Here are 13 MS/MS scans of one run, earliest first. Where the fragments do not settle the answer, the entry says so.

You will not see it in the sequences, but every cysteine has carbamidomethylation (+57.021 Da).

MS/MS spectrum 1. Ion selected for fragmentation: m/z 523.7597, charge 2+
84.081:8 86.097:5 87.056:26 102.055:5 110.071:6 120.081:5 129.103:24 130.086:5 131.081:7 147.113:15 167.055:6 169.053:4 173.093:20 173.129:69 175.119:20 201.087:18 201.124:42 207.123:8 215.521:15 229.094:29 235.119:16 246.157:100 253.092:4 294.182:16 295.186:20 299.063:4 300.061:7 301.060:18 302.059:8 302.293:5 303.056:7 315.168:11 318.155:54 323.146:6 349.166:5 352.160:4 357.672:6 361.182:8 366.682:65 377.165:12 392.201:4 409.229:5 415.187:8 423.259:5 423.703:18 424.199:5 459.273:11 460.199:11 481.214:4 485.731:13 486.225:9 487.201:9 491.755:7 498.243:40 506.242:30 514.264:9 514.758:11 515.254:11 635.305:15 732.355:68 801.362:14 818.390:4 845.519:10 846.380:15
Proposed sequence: SLNPHHDAR (0.99)
Theoretical neutral mass: 1045.5053 Da; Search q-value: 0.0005; Organism: Ectocarpus siliculosus; Specificity: one end was not made by the enzyme
Ions assigned:
84.081 8 none
86.097 5 imm(L/I)
87.056 26 imm(N)
102.055 5 none
110.071 6 imm(H)
120.081 5 none
129.103 24 none
130.086 5 none
131.081 7 none
147.113 15 none
167.055 6 none
169.053 4 none
173.093 20 none
173.129 69 a2
175.119 20 y1
201.087 18 none
201.124 42 b2
207.123 8 internal PH-28
215.521 15 none
229.094 29 none
235.119 16 internal PH
246.157 100 y2
253.092 4 internal HD
294.182 16 none
295.186 20 none
299.063 4 none
300.061 7 none
301.060 18 none
302.059 8 none
302.293 5 none
303.056 7 none
315.168 11 b3
318.155 54 y5^2
323.146 6 none
349.166 5 none
352.160 4 none
357.672 6 y6-18^2
361.182 8 y3
366.682 65 y6^2
377.165 12 none
392.201 4 none
409.229 5 none
415.187 8 y7-17^2
423.259 5 none
423.703 18 y7^2
424.199 5 none
459.273 11 none
460.199 11 none
481.214 4 y4-17
485.731 13 none
486.225 9 internal NPHH
487.201 9 none
491.755 7 none
498.243 40 y4
506.242 30 none
514.264 9 none
514.758 11 precursor-18^2
515.254 11 none
635.305 15 y5
732.355 68 y6
801.362 14 b7
818.390 4 none
845.519 10 none
846.380 15 none

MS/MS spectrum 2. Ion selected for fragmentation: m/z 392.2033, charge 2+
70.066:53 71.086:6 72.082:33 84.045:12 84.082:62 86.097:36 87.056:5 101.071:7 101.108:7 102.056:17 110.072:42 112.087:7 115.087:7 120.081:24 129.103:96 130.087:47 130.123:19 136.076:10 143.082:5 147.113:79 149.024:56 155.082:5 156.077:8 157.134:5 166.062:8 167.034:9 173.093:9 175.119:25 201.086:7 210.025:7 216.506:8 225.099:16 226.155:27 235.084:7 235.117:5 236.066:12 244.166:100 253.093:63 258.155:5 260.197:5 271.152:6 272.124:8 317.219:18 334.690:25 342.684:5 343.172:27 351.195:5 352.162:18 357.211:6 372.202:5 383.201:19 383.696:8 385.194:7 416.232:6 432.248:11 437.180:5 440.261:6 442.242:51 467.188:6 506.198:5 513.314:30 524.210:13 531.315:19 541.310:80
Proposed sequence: DHVN[Deamidated]GIK (0.99)
Theoretical neutral mass: 782.3923 Da; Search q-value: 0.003; Organism: Ectocarpus siliculosus
Ions assigned:
70.066 53 none
71.086 6 none
72.082 33 imm(V)
84.045 12 none
84.082 62 imm(K-17)
86.097 36 imm(L/I)
87.056 5 none
101.071 7 none
101.108 7 imm(K)
102.056 17 none
110.072 42 imm(H)
112.087 7 none
115.087 7 none
120.081 24 none
129.103 96 y1-18
130.087 47 y1-17
130.123 19 none
136.076 10 none
143.082 5 none
147.113 79 y1
149.024 56 none
155.082 5 none
156.077 8 none
157.134 5 none
166.062 8 none
167.034 9 none
173.093 9 none
175.119 25 none
201.086 7 none
210.025 7 none
216.506 8 none
225.099 16 a2
226.155 27 none
235.084 7 b2-18
235.117 5 none
236.066 12 none
244.166 100 none
253.093 63 b2
258.155 5 none
260.197 5 y2
271.152 6 none
272.124 8 internal VN[Deamidated]G
317.219 18 y3
334.690 25 y6^2
342.684 5 none
343.172 27 none
351.195 5 none
352.162 18 b3
357.211 6 none
372.202 5 none
383.201 19 precursor-18^2
383.696 8 none
385.194 7 none
416.232 6 none
432.248 11 y4
437.180 5 none
440.261 6 none
442.242 51 none
467.188 6 b4
506.198 5 b5-18
513.314 30 none
524.210 13 b5
531.315 19 y5
541.310 80 none

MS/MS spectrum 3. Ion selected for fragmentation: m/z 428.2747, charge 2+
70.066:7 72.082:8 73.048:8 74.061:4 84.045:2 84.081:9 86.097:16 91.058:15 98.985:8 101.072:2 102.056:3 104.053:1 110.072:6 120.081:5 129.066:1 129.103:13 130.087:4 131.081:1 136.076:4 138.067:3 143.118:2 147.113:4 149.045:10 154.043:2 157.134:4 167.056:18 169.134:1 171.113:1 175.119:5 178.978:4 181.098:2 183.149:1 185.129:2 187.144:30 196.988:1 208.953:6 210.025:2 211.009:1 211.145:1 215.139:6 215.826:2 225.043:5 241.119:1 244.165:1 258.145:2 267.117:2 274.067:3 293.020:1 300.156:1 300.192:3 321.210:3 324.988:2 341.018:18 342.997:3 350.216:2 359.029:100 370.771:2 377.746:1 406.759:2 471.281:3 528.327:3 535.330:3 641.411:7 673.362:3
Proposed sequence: TILQRPK (0.75) / something unlisted (0.25)
Ions assigned:
70.066 7 imm(P)
72.082 8 none
73.048 8 none
74.061 4 a1
84.045 2 imm(Q-17)
84.081 9 imm(K-17)
86.097 16 imm(L/I)
91.058 15 none
98.985 8 none
101.072 2 imm(Q)
102.056 3 none
104.053 1 none
110.072 6 none
120.081 5 none
129.066 1 none
129.103 13 y1-18
130.087 4 y1-17
131.081 1 none
136.076 4 none
138.067 3 none
143.118 2 none
147.113 4 y1
149.045 10 none
154.043 2 none
157.134 4 none
167.056 18 none
169.134 1 none
171.113 1 none
175.119 5 none
178.978 4 none
181.098 2 none
183.149 1 none
185.129 2 none
187.144 30 a2
196.988 1 none
208.953 6 none
210.025 2 none
211.009 1 none
211.145 1 none
215.139 6 b2
215.826 2 none
225.043 5 none
241.119 1 none
244.165 1 y2
258.145 2 none
267.117 2 none
274.067 3 none
293.020 1 none
300.156 1 none
300.192 3 none
321.210 3 y5^2
324.988 2 none
341.018 18 none
342.997 3 none
350.216 2 none
359.029 100 none
370.771 2 none
377.746 1 y6^2
406.759 2 none
471.281 3 none
528.327 3 y4
535.330 3 none
641.411 7 y5
673.362 3 none

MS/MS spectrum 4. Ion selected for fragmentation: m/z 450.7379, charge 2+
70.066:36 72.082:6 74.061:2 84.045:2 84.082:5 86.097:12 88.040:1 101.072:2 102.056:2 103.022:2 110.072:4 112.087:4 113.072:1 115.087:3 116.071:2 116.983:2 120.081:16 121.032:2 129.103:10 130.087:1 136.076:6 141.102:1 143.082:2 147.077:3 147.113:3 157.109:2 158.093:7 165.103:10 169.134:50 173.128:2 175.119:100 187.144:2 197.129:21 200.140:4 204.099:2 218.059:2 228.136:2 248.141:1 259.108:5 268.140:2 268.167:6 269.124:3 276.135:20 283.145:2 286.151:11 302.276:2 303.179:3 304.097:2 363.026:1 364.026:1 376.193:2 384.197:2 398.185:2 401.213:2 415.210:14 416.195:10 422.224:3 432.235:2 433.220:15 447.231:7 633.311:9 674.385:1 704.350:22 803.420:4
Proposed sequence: PVAWANSR (0.99)
Theoretical neutral mass: 899.4613 Da; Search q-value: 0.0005; Organism: Ectocarpus siliculosus; Specificity: one end was not made by the enzyme
Ions assigned:
70.066 36 imm(P)
72.082 6 imm(V)
74.061 2 none
84.045 2 none
84.082 5 none
86.097 12 none
88.040 1 none
101.072 2 none
102.056 2 none
103.022 2 none
110.072 4 none
112.087 4 imm(R-17)
113.072 1 none
115.087 3 none
116.071 2 none
116.983 2 none
120.081 16 none
121.032 2 none
129.103 10 none
130.087 1 none
136.076 6 none
141.102 1 none
143.082 2 none
147.077 3 none
147.113 3 none
157.109 2 y1-18
158.093 7 y1-17
165.103 10 none
169.134 50 a2
173.128 2 none
175.119 100 y1
187.144 2 none
197.129 21 b2
200.140 4 none
204.099 2 none
218.059 2 none
228.136 2 none
248.141 1 none
259.108 5 none
268.140 2 none
268.167 6 b3
269.124 3 none
276.135 20 none
283.145 2 none
286.151 11 none
302.276 2 none
303.179 3 none
304.097 2 none
363.026 1 none
364.026 1 none
376.193 2 y3
384.197 2 none
398.185 2 none
401.213 2 none
415.210 14 none
416.195 10 none
422.224 3 none
432.235 2 none
433.220 15 none
447.231 7 y4
633.311 9 y5
674.385 1 none
704.350 22 y6
803.420 4 y7

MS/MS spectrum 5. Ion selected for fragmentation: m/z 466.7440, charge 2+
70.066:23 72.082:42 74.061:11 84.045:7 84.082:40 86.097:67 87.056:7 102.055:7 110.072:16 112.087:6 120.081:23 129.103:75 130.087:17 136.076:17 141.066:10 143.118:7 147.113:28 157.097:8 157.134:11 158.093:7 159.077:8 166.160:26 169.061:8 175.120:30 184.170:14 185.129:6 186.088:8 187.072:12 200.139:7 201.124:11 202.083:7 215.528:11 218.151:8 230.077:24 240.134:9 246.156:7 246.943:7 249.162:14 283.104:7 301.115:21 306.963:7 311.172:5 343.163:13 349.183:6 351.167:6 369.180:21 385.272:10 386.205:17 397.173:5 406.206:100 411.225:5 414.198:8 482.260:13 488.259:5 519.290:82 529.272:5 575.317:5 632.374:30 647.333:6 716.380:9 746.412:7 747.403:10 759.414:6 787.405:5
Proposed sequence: AN[Deamidated]NLIGSSR (0.55) / ANN[Deamidated]LIGSSR (0.40)
Organism: Ectocarpus siliculosus
Ions assigned (top candidate):
70.066 23 none
72.082 42 none
74.061 11 none
84.045 7 none
84.082 40 none
86.097 67 imm(L/I)
87.056 7 imm(N)
102.055 7 none
110.072 16 none
112.087 6 imm(R-17)
120.081 23 none
129.103 75 none
130.087 17 none
136.076 17 none
141.066 10 none
143.118 7 none
147.113 28 none
157.097 8 none
157.134 11 none
158.093 7 y1-17
159.077 8 a2
166.160 26 none
169.061 8 b2-18
175.120 30 y1
184.170 14 none
185.129 6 none
186.088 8 none
187.072 12 b2
200.139 7 none
201.124 11 none
202.083 7 none
215.528 11 none
218.151 8 none
230.077 24 none
240.134 9 none
246.156 7 none
246.943 7 none
249.162 14 none
283.104 7 b3-18
301.115 21 b3
306.963 7 none
311.172 5 none
343.163 13 internal N[Deamidated]NL
349.183 6 y3
351.167 6 none
369.180 21 none
385.272 10 none
386.205 17 a4
397.173 5 b4-17
406.206 100 y4
411.225 5 none
414.198 8 b4
482.260 13 none
488.259 5 none
519.290 82 y5
529.272 5 none
575.317 5 none
632.374 30 y6
647.333 6 none
716.380 9 none
746.412 7 y7
747.403 10 none
759.414 6 none
787.405 5 none

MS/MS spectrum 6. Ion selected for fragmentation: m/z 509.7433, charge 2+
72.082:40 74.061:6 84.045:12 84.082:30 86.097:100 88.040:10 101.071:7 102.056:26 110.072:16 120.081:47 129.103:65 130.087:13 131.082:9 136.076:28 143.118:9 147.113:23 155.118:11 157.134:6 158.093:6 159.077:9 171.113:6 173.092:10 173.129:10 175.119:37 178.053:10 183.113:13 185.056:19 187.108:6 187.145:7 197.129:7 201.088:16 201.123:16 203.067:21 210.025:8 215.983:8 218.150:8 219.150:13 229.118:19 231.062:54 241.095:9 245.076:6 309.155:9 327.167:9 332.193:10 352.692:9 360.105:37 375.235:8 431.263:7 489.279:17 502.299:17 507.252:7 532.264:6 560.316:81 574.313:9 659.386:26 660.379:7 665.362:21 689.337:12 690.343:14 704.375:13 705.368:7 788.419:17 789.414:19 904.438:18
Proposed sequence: DDEVANSIR (0.99)
Theoretical neutral mass: 1017.4727 Da; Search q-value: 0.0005; Organism: Ectocarpus siliculosus; Specificity: one end was not made by the enzyme
Ions assigned:
72.082 40 imm(V)
74.061 6 none
84.045 12 imm(E-18)
84.082 30 none
86.097 100 imm(L/I)
88.040 10 a1
101.071 7 none
102.056 26 imm(E)
110.072 16 none
120.081 47 none
129.103 65 none
130.087 13 none
131.082 9 none
136.076 28 none
143.118 9 none
147.113 23 none
155.118 11 none
157.134 6 none
158.093 6 y1-17
159.077 9 none
171.113 6 none
173.092 10 none
173.129 10 none
175.119 37 y1
178.053 10 none
183.113 13 none
185.056 19 none
187.108 6 none
187.145 7 none
197.129 7 none
201.088 16 none
201.123 16 none
203.067 21 a2
210.025 8 none
215.983 8 none
218.150 8 none
219.150 13 none
229.118 19 none
231.062 54 b2
241.095 9 none
245.076 6 none
309.155 9 none
327.167 9 none
332.193 10 none
352.692 9 none
360.105 37 b3
375.235 8 y3
431.263 7 none
489.279 17 y4
502.299 17 none
507.252 7 none
532.264 6 none
560.316 81 y5
574.313 9 none
659.386 26 y6
660.379 7 none
665.362 21 none
689.337 12 none
690.343 14 none
704.375 13 none
705.368 7 none
788.419 17 none
789.414 19 none
904.438 18 none

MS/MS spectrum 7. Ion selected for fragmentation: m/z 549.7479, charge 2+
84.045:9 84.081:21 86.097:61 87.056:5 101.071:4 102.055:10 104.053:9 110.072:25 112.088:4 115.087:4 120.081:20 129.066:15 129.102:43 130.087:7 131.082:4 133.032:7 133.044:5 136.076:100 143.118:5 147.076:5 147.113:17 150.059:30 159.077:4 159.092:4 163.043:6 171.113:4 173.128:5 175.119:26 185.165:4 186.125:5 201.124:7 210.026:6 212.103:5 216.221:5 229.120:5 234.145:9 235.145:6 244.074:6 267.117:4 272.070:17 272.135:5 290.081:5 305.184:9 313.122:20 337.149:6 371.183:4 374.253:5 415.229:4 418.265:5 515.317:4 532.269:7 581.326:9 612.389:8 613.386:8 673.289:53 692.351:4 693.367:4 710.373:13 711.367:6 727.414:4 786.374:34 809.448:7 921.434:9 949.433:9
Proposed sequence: none found

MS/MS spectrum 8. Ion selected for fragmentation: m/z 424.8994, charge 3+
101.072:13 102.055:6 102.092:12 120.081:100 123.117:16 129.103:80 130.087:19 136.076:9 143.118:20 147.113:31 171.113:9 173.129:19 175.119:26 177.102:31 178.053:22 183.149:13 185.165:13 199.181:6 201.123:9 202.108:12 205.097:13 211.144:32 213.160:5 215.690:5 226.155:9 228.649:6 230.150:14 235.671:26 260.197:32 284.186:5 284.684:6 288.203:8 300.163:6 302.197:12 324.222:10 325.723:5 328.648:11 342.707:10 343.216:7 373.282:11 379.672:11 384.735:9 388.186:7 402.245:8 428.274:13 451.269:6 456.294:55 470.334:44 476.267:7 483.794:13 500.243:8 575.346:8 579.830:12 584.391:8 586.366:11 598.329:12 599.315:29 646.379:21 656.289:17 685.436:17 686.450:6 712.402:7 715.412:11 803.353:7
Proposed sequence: PKEEGDFPLIK (0.99)
Theoretical neutral mass: 1271.6762 Da; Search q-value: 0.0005; Organism: Ectocarpus siliculosus; Specificity: one end was not made by the enzyme
Ions assigned:
101.072 13 none
102.055 6 imm(E)
102.092 12 none
120.081 100 imm(F)
123.117 16 none
129.103 80 y1-18
130.087 19 y1-17
136.076 9 none
143.118 20 none
147.113 31 y1
171.113 9 none
173.129 19 none
175.119 26 none
177.102 31 none
178.053 22 none
183.149 13 none
185.165 13 none
199.181 6 none
201.123 9 none
202.108 12 none
205.097 13 none
211.144 32 none
213.160 5 none
215.690 5 none
226.155 9 b2
228.649 6 none
230.150 14 none
235.671 26 y4^2
260.197 32 y2
284.186 5 none
284.684 6 none
288.203 8 none
300.163 6 none
302.197 12 none
324.222 10 none
325.723 5 none
328.648 11 b6^2
342.707 10 none
343.216 7 none
373.282 11 y3
379.672 11 none
384.735 9 none
388.186 7 none
402.245 8 none
428.274 13 none
451.269 6 none
456.294 55 none
470.334 44 y4
476.267 7 none
483.794 13 none
500.243 8 none
575.346 8 none
579.830 12 none
584.391 8 none
586.366 11 none
598.329 12 none
599.315 29 none
646.379 21 none
656.289 17 b6
685.436 17 none
686.450 6 none
712.402 7 none
715.412 11 none
803.353 7 b7

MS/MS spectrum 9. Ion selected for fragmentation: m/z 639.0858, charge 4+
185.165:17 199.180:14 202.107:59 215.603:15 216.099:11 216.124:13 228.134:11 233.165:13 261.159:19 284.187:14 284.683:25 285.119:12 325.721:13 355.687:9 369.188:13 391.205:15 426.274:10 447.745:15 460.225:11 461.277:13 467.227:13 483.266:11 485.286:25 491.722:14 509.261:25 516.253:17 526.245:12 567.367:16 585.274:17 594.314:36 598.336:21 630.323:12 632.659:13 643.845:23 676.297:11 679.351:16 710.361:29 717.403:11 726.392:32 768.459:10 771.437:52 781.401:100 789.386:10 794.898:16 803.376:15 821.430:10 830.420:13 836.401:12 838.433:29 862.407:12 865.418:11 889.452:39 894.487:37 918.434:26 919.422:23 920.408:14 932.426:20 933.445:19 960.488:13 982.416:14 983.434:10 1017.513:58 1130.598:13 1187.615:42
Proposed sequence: [Formyl]-YAKIAADIGLTPAQM[Oxidation]ALAWVYSR (0.30) / something unlisted (0.70)
Ions assigned:
185.165 17 none
199.180 14 none
202.107 59 none
215.603 15 none
216.099 11 none
216.124 13 none
228.134 11 none
233.165 13 none
261.159 19 none
284.187 14 none
284.683 25 none
285.119 12 none
325.721 13 none
355.687 9 y5^2
369.188 13 none
391.205 15 b3
426.274 10 none
447.745 15 y7^2
460.225 11 none
461.277 13 none
467.227 13 none
483.266 11 y8^2
485.286 25 none
491.722 14 none
509.261 25 none
516.253 17 none
526.245 12 none
567.367 16 none
585.274 17 none
594.314 36 none
598.336 21 none
630.323 12 none
632.659 13 none
643.845 23 none
676.297 11 none
679.351 16 none
710.361 29 y5
717.403 11 none
726.392 32 none
768.459 10 none
771.437 52 none
781.401 100 y6
789.386 10 none
794.898 16 b15^2
803.376 15 none
821.430 10 b16-18^2
830.420 13 b16^2
836.401 12 none
838.433 29 none
862.407 12 none
865.418 11 none
889.452 39 none
894.487 37 y7
918.434 26 none
919.422 23 none
920.408 14 none
932.426 20 none
933.445 19 none
960.488 13 none
982.416 14 none
983.434 10 none
1017.513 58 none
1130.598 13 none
1187.615 42 none

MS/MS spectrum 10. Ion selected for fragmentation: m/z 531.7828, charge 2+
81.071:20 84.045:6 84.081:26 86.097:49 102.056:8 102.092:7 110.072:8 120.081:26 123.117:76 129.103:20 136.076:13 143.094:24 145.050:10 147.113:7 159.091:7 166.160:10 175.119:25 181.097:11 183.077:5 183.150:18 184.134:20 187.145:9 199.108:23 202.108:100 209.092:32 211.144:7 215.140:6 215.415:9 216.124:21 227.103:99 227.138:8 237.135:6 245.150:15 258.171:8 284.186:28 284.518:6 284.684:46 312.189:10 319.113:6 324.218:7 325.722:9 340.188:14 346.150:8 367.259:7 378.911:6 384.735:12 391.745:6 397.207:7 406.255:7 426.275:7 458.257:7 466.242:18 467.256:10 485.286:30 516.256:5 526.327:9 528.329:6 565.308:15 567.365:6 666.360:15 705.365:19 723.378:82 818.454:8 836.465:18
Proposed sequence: [Formyl]-TPLGTVYQR (0.90)
Theoretical neutral mass: 1061.5506 Da; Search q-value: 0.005; Organism: Ectocarpus siliculosus
Ions assigned:
81.071 20 none
84.045 6 imm(Q-17)
84.081 26 none
86.097 49 imm(L/I)
102.056 8 a1
102.092 7 none
110.072 8 none
120.081 26 none
123.117 76 none
129.103 20 none
136.076 13 imm(Y)
143.094 24 none
145.050 10 none
147.113 7 none
159.091 7 none
166.160 10 none
175.119 25 y1
181.097 11 none
183.077 5 none
183.150 18 internal PL-28
184.134 20 none
187.145 9 none
199.108 23 a2
202.108 100 none
209.092 32 b2-18
211.144 7 internal PL
215.140 6 none
215.415 9 none
216.124 21 none
227.103 99 b2
227.138 8 none
237.135 6 none
245.150 15 none
258.171 8 none
284.186 28 none
284.518 6 none
284.684 46 none
312.189 10 a3
319.113 6 none
324.218 7 none
325.722 9 none
340.188 14 b3
346.150 8 none
367.259 7 none
378.911 6 none
384.735 12 none
391.745 6 none
397.207 7 b4
406.255 7 none
426.275 7 none
458.257 7 y8-18^2
466.242 18 y3
467.256 10 none
485.286 30 none
516.256 5 none
526.327 9 none
528.329 6 none
565.308 15 y4
567.365 6 none
666.360 15 y5
705.365 19 y6-18
723.378 82 y6
818.454 8 y7-18
836.465 18 y7

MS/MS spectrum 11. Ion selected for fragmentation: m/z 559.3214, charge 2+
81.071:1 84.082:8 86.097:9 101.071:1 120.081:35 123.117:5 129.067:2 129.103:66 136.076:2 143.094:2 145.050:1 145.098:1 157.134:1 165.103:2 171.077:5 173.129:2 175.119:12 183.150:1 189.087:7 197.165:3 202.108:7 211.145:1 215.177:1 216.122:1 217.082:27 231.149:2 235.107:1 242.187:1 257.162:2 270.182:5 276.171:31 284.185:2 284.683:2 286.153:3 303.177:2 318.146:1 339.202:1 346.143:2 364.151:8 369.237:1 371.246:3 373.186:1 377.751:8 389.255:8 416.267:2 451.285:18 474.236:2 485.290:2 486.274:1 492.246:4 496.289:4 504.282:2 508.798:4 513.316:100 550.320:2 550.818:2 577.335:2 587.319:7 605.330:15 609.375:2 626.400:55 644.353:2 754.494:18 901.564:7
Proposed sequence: TDFKLPIQR (0.99)
Theoretical neutral mass: 1116.6291 Da; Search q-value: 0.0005; Organism: Ectocarpus siliculosus; Specificity: one end was not made by the enzyme
Ions assigned:
81.071 1 none
84.082 8 imm(K-17)
86.097 9 imm(L/I)
101.071 1 imm(Q)
120.081 35 imm(F)
123.117 5 none
129.067 2 none
129.103 66 none
136.076 2 none
143.094 2 none
145.050 1 none
145.098 1 none
157.134 1 none
165.103 2 none
171.077 5 none
173.129 2 none
175.119 12 y1
183.150 1 internal LP-28
189.087 7 a2
197.165 3 none
202.108 7 none
211.145 1 internal LP
215.177 1 none
216.122 1 none
217.082 27 b2
231.149 2 none
235.107 1 none
242.187 1 internal KL
257.162 2 y4^2
270.182 5 none
276.171 31 internal FK
284.185 2 none
284.683 2 none
286.153 3 y2-17
303.177 2 y2
318.146 1 none
339.202 1 internal PIQ
346.143 2 b3-18
364.151 8 b3
369.237 1 y6-17^2
371.246 3 none
373.186 1 none
377.751 8 y6^2
389.255 8 internal FKL
416.267 2 y3
451.285 18 y7^2
474.236 2 b4-18
485.290 2 none
486.274 1 none
492.246 4 b4
496.289 4 y4-17
504.282 2 internal DFKL
508.798 4 y8^2
513.316 100 y4
550.320 2 precursor-18^2
550.818 2 precursor-18^2 iso1
577.335 2 a5
587.319 7 b5-18
605.330 15 b5
609.375 2 y5-17
626.400 55 y5
644.353 2 none
754.494 18 y6
901.564 7 y7

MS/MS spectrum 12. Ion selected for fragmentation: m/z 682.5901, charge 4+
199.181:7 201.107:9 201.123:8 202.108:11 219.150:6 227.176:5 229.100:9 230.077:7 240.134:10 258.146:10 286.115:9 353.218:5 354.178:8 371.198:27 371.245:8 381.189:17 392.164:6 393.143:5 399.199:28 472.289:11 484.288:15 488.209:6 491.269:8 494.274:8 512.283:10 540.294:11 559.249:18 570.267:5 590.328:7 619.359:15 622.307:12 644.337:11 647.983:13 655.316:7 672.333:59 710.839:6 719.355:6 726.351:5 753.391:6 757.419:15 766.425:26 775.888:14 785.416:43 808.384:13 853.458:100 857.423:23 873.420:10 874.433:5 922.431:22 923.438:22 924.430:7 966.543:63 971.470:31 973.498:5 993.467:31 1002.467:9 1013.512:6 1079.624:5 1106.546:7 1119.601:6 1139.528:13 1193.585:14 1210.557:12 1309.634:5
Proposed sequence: SREDALLPMYLQVAHEFADLHDR as its M+1 isotope (0.99)
Theoretical neutral mass: 2725.3282 Da; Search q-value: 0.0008; Organism: Ectocarpus siliculosus
Ions assigned:
199.181 7 none
201.107 9 none
201.123 8 none
202.108 11 none
219.150 6 none
227.176 5 none
229.100 9 none
230.077 7 none
240.134 10 none
258.146 10 none
286.115 9 none
353.218 5 none
354.178 8 none
371.198 27 none
371.245 8 none
381.189 17 none
392.164 6 internal PMY
393.143 5 none
399.199 28 none
472.289 11 none
484.288 15 none
488.209 6 b4
491.269 8 none
494.274 8 none
512.283 10 none
540.294 11 y4
559.249 18 b5
570.267 5 y9^2
590.328 7 none
619.359 15 none
622.307 12 none
644.337 11 a6
647.983 13 y16^3
655.316 7 y5
672.333 59 b6
710.839 6 y12-17^2
719.355 6 y12^2
726.351 5 y6
753.391 6 none
757.419 15 a7
766.425 26 none
775.888 14 y13^2
785.416 43 b7
808.384 13 none
853.458 100 none
857.423 23 y14^2
873.420 10 y7
874.433 5 none
922.431 22 none
923.438 22 none
924.430 7 none
966.543 63 none
971.470 31 y16^2
973.498 5 none
993.467 31 none
1002.467 9 y8
1013.512 6 b9
1079.624 5 none
1106.546 7 none
1119.601 6 none
1139.528 13 y9
1193.585 14 none
1210.557 12 y10
1309.634 5 y11

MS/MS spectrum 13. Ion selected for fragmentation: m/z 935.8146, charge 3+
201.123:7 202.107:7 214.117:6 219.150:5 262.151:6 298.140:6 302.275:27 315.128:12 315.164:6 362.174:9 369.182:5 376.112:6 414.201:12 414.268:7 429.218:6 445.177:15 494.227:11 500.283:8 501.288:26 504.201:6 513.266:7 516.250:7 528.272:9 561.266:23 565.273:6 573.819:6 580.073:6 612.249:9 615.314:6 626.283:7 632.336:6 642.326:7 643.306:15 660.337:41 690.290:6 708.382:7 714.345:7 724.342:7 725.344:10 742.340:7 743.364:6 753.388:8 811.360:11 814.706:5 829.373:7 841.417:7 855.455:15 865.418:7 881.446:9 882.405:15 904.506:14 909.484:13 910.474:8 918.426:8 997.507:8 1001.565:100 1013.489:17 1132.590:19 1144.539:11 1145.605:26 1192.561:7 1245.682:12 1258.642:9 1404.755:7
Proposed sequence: FVDQAVPAM[Oxidation]EPSLSALMPPAYVDLVK as its M+1 isotope (0.90)
Theoretical neutral mass: 2803.4176 Da; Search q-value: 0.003; Organism: Ectocarpus siliculosus
Ions assigned:
201.123 7 none
202.107 7 none
214.117 6 none
219.150 5 a2
262.151 6 none
298.140 6 none
302.275 27 none
315.128 12 internal DQA
315.164 6 none
362.174 9 b3
369.182 5 none
376.112 6 none
414.201 12 none
414.268 7 none
429.218 6 none
445.177 15 internal PAM[Oxidation]E
494.227 11 none
500.283 8 none
501.288 26 y9^2
504.201 6 none
513.266 7 none
516.250 7 none
528.272 9 none
561.266 23 b5
565.273 6 none
573.819 6 none
580.073 6 none
612.249 9 none
615.314 6 none
626.283 7 none
632.336 6 a6
642.326 7 b6-18
643.306 15 b6-17
660.337 41 b6
690.290 6 none
708.382 7 none
714.345 7 none
724.342 7 none
725.344 10 none
742.340 7 none
743.364 6 none
753.388 8 none
811.360 11 none
814.706 5 none
829.373 7 none
841.417 7 none
855.455 15 none
865.418 7 none
881.446 9 none
882.405 15 none
904.506 14 y8
909.484 13 none
910.474 8 none
918.426 8 none
997.507 8 none
1001.565 100 y9
1013.489 17 none
1132.590 19 y10
1144.539 11 none
1145.605 26 none
1192.561 7 none
1245.682 12 y11
1258.642 9 none
1404.755 7 none

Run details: Species sampled: Ectocarpus siliculosus. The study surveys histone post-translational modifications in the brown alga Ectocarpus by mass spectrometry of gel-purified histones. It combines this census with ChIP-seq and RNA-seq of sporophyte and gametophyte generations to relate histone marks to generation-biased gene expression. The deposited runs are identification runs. The sample: strain: Ec32; material: histones from isolated nuclei; extract: acid-extracted histones, SDS-PAGE gel band, protease digest. Proteins were subjected to digestion with trypsin. Fragment spectra were generated by HCD and measured on Q Exactive HF-X.